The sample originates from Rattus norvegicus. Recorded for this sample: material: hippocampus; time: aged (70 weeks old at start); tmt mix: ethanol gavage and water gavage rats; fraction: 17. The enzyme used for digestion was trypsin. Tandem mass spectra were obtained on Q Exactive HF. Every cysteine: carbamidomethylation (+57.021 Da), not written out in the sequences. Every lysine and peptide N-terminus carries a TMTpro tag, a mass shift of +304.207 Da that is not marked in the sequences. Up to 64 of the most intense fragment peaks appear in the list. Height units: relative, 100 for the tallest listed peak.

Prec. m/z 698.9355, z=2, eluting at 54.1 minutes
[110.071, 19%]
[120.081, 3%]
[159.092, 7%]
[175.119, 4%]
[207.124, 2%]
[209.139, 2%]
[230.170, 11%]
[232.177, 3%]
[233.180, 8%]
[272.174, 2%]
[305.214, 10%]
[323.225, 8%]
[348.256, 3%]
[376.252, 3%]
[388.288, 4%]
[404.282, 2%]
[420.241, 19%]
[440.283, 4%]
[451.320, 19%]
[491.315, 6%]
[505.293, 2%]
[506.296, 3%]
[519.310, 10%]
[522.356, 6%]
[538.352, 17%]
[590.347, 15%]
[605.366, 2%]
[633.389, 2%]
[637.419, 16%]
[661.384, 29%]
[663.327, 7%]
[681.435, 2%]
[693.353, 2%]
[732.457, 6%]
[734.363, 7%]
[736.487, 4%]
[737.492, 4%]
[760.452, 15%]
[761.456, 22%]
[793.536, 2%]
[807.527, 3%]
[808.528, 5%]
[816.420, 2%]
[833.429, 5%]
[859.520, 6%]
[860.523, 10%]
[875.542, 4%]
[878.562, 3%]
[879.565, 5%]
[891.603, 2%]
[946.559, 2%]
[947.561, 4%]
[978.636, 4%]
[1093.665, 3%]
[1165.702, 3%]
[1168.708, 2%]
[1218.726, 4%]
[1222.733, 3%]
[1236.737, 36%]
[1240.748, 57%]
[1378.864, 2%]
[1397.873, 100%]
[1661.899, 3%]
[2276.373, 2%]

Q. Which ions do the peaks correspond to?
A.
451.320	y1 +K
538.352	y2 +S
637.419	y3 +V
736.487	y4 +V
807.527	y5 +A
878.562	y6 +A
420.241	b1 +D
519.310	b2 +V
590.347	b3 +A
661.384	b4 +A
760.452	b5 +V
859.520	b6 +V
946.559	b7 +S
491.315	a2
633.389	a4
732.457	a5
305.214	intact tag

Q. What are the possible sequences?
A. DVAAVVSK (very high, 99%)

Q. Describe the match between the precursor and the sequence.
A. The calculated value is m/z 698.9364, and the resulting error is -1.3 ppm.

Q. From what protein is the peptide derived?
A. MIA SH3 domain ER export factor 3 (Mia3, A0ABK0LMS4), residues 643 to 650; it is shared, with other genes numbering 1.

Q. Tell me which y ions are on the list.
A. y1, y2, y3, y4, y5 and y6.

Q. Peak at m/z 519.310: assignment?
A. m/z 519.310 = b2; the first 2 residues (DV), charge 1+.